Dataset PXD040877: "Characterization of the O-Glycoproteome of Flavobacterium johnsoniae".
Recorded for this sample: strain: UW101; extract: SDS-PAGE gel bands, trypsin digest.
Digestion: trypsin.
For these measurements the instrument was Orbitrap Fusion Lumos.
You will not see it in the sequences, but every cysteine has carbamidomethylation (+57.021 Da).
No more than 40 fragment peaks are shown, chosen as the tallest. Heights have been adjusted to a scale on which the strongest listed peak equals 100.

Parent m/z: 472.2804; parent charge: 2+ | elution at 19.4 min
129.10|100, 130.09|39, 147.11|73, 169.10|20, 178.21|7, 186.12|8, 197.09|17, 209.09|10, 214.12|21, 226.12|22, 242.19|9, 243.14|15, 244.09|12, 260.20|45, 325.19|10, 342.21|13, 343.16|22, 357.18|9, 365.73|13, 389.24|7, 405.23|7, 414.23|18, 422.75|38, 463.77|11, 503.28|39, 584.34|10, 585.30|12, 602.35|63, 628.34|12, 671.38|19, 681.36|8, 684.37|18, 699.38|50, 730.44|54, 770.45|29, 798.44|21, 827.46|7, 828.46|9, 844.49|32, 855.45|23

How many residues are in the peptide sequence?
Length: 8 residues.

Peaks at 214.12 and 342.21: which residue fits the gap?
Taking the difference yields 128.09, in agreement with lysine (K), residue mass 128.09.

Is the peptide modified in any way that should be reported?
The answer is no.

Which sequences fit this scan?
VNKVNEIK (99%)

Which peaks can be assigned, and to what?
147.11 [y1]; 260.20 [y2]; 389.24 [y3]; 503.28 [y4]; 602.35 [y5]; 730.44 [y6]; 365.73 [y6++]; 844.49 [y7]; 422.75 [y7++]; 214.12 [b2]; 342.21 [b3]; 684.37 [b6]; 129.10 [y1-H2O]; 130.09 [y1-NH3]; 242.19 [y2-H2O]; 584.34 [y5-H2O]; 827.46 [y7-NH3]; 414.23 [y7-NH3++]; 197.09 [b2-NH3]; 325.19 [b3-NH3]; 186.12 [a2]; 463.77 [precursor-NH3++]; 243.14 [NK internal]; 244.09 [NE internal]; 343.16 [VNE internal]; 357.18 [NEI internal]